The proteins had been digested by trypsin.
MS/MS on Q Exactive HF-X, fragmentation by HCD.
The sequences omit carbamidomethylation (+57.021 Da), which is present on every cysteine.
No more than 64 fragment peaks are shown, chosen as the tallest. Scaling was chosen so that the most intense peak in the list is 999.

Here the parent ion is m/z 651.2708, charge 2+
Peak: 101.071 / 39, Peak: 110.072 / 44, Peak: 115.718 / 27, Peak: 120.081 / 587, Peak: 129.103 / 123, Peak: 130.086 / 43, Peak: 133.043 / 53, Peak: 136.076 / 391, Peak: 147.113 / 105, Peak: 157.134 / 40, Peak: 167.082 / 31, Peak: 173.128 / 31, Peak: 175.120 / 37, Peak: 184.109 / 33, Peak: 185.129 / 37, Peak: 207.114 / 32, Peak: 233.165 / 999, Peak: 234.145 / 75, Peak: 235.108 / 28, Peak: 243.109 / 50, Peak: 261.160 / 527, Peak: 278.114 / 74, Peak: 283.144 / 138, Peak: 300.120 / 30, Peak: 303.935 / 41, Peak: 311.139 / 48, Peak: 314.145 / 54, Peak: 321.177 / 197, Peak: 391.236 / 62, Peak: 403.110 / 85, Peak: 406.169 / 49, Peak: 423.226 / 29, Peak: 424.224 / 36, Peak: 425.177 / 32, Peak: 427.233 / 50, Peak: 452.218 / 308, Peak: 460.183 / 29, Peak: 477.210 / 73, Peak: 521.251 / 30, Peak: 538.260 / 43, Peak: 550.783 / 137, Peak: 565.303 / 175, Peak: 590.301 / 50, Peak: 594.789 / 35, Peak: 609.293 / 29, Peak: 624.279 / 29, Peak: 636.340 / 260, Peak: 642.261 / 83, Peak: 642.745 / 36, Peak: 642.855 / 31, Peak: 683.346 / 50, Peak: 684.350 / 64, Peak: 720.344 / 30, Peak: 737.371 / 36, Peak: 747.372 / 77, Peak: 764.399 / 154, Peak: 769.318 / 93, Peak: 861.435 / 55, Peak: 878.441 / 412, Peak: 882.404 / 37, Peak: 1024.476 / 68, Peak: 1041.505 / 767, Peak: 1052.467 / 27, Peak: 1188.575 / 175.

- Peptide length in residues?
  A total of 10 residues.

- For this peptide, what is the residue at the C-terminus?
  The residue is lysine (K).

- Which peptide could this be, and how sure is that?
  QMCICADFEK, secure

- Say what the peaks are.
  y(1) 147.113, y(3) 423.226, y(4) 538.260, y(5) 609.293, y(6) 769.318, y(7) 882.404, y(1)-H2O 129.103, y(1)-NH3 130.086, b(3)-NH3 403.110, a(1) 101.071, precursor-H2O++ 642.261, immonium F 120.081, immonium C(cam) 133.043
Probable second peptide in the scan: IFYNQAIMSSK, 2+, precursor 651.33. Ions: y(2) 234.145, b(2) 261.160, y(3) 321.177, b(3) 424.224, y(4) 452.218, y(5) 565.303, y(6) 636.340, y(7) 764.399, y(8) 878.441, y(9) 1041.505, y(10) 1188.575